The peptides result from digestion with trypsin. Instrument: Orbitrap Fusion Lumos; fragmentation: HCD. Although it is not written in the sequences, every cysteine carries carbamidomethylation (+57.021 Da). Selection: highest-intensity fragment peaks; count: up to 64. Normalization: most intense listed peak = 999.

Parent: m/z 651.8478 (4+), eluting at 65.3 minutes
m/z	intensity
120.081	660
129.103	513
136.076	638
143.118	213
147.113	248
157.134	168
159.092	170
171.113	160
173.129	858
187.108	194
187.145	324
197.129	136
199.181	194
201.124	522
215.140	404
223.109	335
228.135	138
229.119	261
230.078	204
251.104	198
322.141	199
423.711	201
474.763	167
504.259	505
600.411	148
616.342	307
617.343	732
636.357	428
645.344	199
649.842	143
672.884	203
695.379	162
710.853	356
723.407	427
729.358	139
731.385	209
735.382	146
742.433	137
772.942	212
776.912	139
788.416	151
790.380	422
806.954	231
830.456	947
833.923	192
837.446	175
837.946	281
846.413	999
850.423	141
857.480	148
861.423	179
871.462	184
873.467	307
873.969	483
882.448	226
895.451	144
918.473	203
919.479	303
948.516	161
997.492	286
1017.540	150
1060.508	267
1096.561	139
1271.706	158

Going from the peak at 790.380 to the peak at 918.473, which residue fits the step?
A difference of 128.093 is observed; it matches lysine (K), residue mass 128.095.

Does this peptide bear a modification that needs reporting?
Negative.

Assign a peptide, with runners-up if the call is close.
RFEAINDVDVTLTLVKPETAMNK
Conf.: firm, 99%
Other possibilities: none in contention

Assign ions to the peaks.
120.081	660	imm. F
129.103	513	y1-H2O
136.076	638	?
143.118	213	?
147.113	248	y1
157.134	168	?
159.092	170	?
171.113	160	?
173.129	858	?
187.108	194	?
187.145	324	?
197.129	136	?
199.181	194	?
201.124	522	?
215.140	404	?
223.109	335	?
228.135	138	?
229.119	261	?
230.078	204	?
251.104	198	?
322.141	199	?
423.711	201	b7++
474.763	167	?
504.259	505	b4
600.411	148	?
616.342	307	y11++
617.343	732	b5
636.357	428	?
645.344	199	?
649.842	143	?
672.884	203	y12++
695.379	162	?
710.853	356	?
723.407	427	y13++
729.358	139	?
731.385	209	b6
735.382	146	?
742.433	137	?
772.942	212	y14++
776.912	139	?
788.416	151	?
790.380	422	y7
806.954	231	?
830.456	947	y15++
833.923	192	?
837.446	175	?
837.946	281	?
846.413	999	b7
850.423	141	?
857.480	148	?
861.423	179	?
871.462	184	?
873.467	307	?
873.969	483	?
882.448	226	?
895.451	144	?
918.473	203	y8
919.479	303	?
948.516	161	?
997.492	286	?
1017.540	150	y9
1060.508	267	b9
1096.561	139	?
1271.706	158	?

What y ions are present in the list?
y1, y7, y8, y9, y11, y12, y13, y14 and y15.